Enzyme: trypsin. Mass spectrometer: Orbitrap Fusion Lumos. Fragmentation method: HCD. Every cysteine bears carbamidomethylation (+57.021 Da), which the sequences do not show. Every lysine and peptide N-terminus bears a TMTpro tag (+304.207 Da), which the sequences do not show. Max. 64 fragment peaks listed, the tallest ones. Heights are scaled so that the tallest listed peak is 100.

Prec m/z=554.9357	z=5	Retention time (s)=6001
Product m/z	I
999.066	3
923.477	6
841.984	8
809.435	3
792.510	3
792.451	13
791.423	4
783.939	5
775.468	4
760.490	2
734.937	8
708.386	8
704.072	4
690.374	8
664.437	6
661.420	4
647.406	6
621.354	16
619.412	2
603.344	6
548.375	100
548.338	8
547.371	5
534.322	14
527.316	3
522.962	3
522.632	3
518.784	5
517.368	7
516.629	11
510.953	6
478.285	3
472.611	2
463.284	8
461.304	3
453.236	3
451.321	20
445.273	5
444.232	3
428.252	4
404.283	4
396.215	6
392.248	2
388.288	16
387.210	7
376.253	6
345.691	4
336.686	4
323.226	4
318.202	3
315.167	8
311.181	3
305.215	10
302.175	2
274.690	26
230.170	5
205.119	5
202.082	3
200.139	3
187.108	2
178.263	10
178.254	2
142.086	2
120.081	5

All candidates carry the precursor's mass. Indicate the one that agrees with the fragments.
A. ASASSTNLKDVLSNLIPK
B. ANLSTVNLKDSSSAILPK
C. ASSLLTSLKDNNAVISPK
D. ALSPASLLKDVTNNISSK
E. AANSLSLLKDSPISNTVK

Answer: A
Per candidate, the matched b and y ions number 14 for A, 6 for B, 6 for C, 3 for D and 3 for E.

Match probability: 0.99
Ion assignments: 202.082 [SN internal], 274.690 [y2++], 305.215 [tag ion], 315.167 [LSN internal], 376.253 [b1+], 428.252 [LSNL internal], 445.273 [b2-H2O+], 451.321 [y1+], 463.284 [b2+], 534.322 [b3+], 548.338 [KD internal], 548.375 [y2+], 603.344 [b4-H2O+], 621.354 [b4+], 647.406 [KDV internal], 661.420 [LKD internal], 690.374 [b5-H2O+], 708.386 [b5+], 734.937 [b9++], 760.490 [LKDV internal], 775.468 [NLKD internal], 783.939 [b10-NH3++], 791.423 [b6-H2O+], 792.451 [b10++], 809.435 [b6+], 841.984 [b11++], 923.477 [b7+], 999.066 [b14++]